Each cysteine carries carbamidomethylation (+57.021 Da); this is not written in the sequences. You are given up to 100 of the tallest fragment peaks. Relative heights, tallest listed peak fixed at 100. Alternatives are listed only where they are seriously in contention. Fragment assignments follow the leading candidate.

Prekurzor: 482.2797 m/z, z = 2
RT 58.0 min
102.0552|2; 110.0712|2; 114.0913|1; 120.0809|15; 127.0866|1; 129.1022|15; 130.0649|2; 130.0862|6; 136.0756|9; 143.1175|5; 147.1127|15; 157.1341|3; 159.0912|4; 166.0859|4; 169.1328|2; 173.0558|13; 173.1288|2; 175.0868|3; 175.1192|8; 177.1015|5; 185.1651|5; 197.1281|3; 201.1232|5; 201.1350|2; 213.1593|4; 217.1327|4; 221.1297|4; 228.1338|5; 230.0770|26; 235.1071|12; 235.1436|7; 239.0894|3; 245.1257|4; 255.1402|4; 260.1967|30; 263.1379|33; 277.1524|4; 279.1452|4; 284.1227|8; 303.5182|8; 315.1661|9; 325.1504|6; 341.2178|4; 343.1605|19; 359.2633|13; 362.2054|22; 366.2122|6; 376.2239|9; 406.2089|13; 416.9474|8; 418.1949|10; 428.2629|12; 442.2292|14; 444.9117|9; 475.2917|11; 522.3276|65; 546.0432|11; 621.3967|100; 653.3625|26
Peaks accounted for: 129.1022 is y1-18, 130.0862 is y1-17, 136.0756 is imm(Y), 147.1127 is y1, 173.0558 is b2, 185.1651 is internal LV-28, 213.1593 is internal LV, 228.1338 is internal GGL, 230.0770 is b3, 235.1436 is internal VY-28, 260.1967 is y2, 263.1379 is internal VY, 315.1661 is a4, 325.1504 is b4-18, 343.1605 is b4, 359.2633 is y3, 362.2054 is internal VYV, 376.2239 is internal LVY, 442.2292 is b5, 475.2917 is internal LVYV, 522.3276 is y4, 621.3967 is y5
Best match: (fo)-SGGLVYVLK
Assignment confidence: 90%
Modified residues: formylation on the N-terminus
Precursor mass error: +1.2 ppm
Backbone bonds with an ion: 7 of 8
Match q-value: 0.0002
Taxon: Chlamydomonas reinhardtii
Order taken from the database: S1-G2

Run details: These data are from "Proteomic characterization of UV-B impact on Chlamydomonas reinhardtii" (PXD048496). The biological source of the sample is Chlamydomonas reinhardtii. The study examines how UV-B exposure changes the proteome of the green alga Chlamydomonas reinhardtii, with attention to photoprotection and light-harvesting complex proteins. Cells were exposed to UV-B or kept under a UV-B-blocking filter, both under dim white light, for 16 h, in three biological replicates each. The proteins had been digested by trypsin. MS instrument: Q Exactive HF.